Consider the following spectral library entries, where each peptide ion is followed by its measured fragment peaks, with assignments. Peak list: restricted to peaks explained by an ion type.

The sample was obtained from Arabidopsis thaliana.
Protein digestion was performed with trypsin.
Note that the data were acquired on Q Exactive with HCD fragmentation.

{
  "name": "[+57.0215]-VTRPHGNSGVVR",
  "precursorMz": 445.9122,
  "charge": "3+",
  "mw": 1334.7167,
  "MZ": [129.102,590.319,175.119,688.373,517.310,581.814,922.489,430.277,631.357,414.248,531.287,539.794,353.194,373.258,258.158,274.188,158.093,410.212,581.317,324.682],
  "I": [999,684,258,245,151,145,104,94,94,55,51,47,45,42,40,37,37,31,30,29],
  "label": ["a1","y11(2+)","y1","y7","y5","y11-NH3(2+)","y9","y4","y6","b3","y10-NH3(2+)","y10(2+)","b6(2+)","y3","int. TR","y2","y1-NH3","b7(2+)","b11(2+)","b5(2+)"]
}
Estimated probability: 85%

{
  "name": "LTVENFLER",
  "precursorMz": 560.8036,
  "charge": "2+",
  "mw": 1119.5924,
  "MZ": [807.401,906.460,175.119,678.358,187.144,215.138,173.128,197.128,120.080,1007.522,201.123,229.117,304.161,417.244],
  "I": [999,853,620,575,473,473,462,374,350,320,254,174,138,105],
  "label": ["y6","y7","y1","y5","a2","b2","int. TV-CO","b2-H2O","immonium F","y8","int. TV","int. VE","y2","y3"]
}
Estimated probability: 99%